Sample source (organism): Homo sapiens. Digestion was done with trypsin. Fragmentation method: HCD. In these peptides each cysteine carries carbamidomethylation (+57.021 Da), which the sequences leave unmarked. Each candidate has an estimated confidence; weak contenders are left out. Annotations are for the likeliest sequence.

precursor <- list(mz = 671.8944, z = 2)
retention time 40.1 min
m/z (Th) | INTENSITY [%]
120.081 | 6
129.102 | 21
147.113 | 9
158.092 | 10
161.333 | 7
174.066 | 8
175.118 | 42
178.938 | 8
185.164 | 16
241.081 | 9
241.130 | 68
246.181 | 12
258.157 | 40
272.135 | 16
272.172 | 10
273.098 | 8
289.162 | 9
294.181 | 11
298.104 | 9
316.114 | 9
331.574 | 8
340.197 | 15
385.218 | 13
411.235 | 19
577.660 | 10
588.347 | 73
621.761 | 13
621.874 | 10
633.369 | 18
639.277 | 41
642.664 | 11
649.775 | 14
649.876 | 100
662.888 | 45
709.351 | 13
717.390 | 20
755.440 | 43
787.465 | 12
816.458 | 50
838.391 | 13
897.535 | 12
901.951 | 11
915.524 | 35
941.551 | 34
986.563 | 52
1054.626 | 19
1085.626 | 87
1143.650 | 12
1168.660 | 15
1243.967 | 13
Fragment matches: 175.118 y1; 289.162 y3; 588.347 y6; 717.390 y7; 816.458 y8; 915.524 y9; 986.563 y10; 1085.626 y11; 258.157 b2; 755.440 b7; 1054.626 b10; 1168.660 b12; 158.092 y1-NH3; 272.135 y3-NH3; 385.218 y4-NH3; 241.130 b2-NH3; 340.197 b3-NH3; 411.235 b4-NH3; 662.888 p-H2O^2
Assignment: TRVAVVESVIGGR - 99%
Modified residues: none
Error: +1.0 ppm
Matched intensity: 58%
Protein: MBT domain-containing protein 1 (MBTD1, Q05BQ5)
Organism: Homo sapiens
Precursor neutral mass: 1341.774 Da
Order not shown by the fragments: T1-R2, S8-I10